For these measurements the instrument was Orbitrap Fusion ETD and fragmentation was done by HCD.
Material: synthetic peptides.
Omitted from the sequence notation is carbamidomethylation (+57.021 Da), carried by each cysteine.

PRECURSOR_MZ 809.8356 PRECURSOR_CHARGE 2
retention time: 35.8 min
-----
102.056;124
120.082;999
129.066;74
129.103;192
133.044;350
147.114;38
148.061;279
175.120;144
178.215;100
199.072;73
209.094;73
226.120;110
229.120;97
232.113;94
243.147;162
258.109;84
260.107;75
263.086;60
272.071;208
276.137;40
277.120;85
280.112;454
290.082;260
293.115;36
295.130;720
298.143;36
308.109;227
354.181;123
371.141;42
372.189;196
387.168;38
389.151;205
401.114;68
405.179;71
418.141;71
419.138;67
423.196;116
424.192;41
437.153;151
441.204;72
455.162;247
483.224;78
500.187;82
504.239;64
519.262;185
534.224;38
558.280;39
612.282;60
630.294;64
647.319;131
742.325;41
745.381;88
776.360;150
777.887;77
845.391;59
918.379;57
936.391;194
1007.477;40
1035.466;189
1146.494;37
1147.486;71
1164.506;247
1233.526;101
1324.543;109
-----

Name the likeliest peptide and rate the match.
NKEFQECVECFE [confident, 99%]

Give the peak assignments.
120.082 [imm(F)], 295.130 [y2], 280.112 [int. CF-CO], 133.044 [imm(C(cam))], 148.061 [y1], 290.082 [int. EC], 1164.506 [b9], 455.162 [y3], 308.109 [int. CF], 272.071 [int. EC-H2O], 389.151 [int. ECV], 372.189 [b3], 936.391 [b7], 1035.466 [b8], 519.262 [b4], 243.147 [b2], 437.153 [y3-H2O], 776.360 [b6], 647.319 [b5], 102.056 [imm(E)], 354.181 [b3-H2O], 226.120 [b2-NH3], 1324.543 [b10], 229.120 [int. VE], 232.113 [int. CV-CO], 277.120 [y2-H2O], 258.109 [int. QE], 260.107 [int. CV], 418.141 [int. QEC], 405.179 [int. EFQ], 1147.486 [b9-NH3], 630.294 [b5-NH3], 918.379 [b7-H2O], 371.141 [int. ECV-H2O], 276.137 [int. FQ], 1007.477 [a8], 534.224 [int. EFQE], 387.168 [int. EFQ-H2O], 1146.494 [b9-H2O]

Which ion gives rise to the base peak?
The ion imm(F) gives the peak at m/z 120.082; it corresponds to the immonium ion of phenylalanine.

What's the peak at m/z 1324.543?
m/z 1324.543 is assigned as b10, that is, the first 10 residues (NKEFQECVEC), charge 1+.